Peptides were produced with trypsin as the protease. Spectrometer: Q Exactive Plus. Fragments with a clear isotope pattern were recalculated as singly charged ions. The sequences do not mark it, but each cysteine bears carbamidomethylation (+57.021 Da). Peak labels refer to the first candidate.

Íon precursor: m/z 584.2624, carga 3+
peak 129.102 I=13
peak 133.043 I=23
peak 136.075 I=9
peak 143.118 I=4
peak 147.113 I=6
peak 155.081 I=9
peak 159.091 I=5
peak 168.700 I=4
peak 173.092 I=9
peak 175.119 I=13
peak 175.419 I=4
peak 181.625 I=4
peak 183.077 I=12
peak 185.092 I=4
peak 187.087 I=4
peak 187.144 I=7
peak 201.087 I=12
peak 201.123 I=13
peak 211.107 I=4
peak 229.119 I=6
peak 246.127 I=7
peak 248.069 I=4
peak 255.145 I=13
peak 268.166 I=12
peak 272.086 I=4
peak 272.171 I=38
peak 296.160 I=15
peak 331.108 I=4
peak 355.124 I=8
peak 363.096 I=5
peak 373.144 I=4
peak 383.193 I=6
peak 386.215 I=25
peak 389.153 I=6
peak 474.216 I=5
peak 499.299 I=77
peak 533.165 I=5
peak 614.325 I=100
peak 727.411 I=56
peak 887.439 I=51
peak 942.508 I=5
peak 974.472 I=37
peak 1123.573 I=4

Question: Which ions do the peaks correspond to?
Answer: 175.119 -> y1 +R, 272.171 -> y2 +P, 386.215 -> y3 +N, 499.299 -> y4 +L, 614.325 -> y5 +D, 727.411 -> y6 +L, 887.439 -> y7 +C, 974.472 -> y8 +S, 201.087 -> b2 +EA, 255.145 -> y2-17, 183.077 -> b2-18, 296.160 -> b3-18, 383.193 -> b4-18, 173.092 -> a2, 201.123 -> internal-IS, 229.119 -> internal-LD, 248.069 -> internal-SC, 363.096 -> internal-SDC, 133.043 -> imm(C(cam))

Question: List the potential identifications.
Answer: EAISDCTSCLDLNPR
Est. probability: 0.99

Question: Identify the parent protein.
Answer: Tetratricopeptide repeat-containing protein (SAMN05444388_10337, A0A1M5KDX1), residues 107 to 121.